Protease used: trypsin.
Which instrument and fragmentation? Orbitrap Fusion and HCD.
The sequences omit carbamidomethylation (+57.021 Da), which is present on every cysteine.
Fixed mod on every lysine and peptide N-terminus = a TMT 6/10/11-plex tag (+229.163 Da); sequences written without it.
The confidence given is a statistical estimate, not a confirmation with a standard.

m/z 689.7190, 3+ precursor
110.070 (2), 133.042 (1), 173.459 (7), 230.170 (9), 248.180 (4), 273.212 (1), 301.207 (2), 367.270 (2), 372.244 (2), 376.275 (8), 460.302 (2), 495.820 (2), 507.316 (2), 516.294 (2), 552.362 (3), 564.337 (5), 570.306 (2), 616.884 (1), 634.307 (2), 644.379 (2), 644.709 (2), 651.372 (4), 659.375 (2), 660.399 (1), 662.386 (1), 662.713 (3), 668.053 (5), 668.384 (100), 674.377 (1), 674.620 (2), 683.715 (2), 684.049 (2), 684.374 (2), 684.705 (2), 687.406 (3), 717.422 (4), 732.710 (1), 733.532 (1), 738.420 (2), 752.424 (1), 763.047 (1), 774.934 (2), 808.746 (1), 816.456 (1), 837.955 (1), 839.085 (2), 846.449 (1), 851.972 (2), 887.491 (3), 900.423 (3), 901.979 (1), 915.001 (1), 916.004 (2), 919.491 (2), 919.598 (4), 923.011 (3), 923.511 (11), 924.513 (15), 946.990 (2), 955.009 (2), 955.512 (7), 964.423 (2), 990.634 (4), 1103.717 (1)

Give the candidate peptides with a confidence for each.
AAM[+15.9949]DNSEIAGEKK
Probability correct: 99%

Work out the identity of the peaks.
y1	376.275
y2	733.532
y2²⁺	367.270
y4	919.598
y4²⁺	460.302
y5	990.634
y5²⁺	495.820
y6	1103.717
y6²⁺	552.362
y7²⁺	616.884
y8²⁺	660.399
y9²⁺	717.422
y10²⁺	774.934
b1	301.207
b2	372.244
b4	634.307
b7	964.423
b4-CH4SO	570.306
b7-CH4SO	900.423
a1	273.212
precursor-CH4SO³⁺	668.384
precursor-H2O³⁺	683.715
tag ion	230.170
precursor-H2O³⁺ M+1	684.049

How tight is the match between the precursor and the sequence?
Error in ppm: +3.2 (calculated m/z 689.7168).

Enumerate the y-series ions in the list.
y1, y2, y4, y5, y6, y7, y8, y9 and y10.

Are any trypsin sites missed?
1, after K12.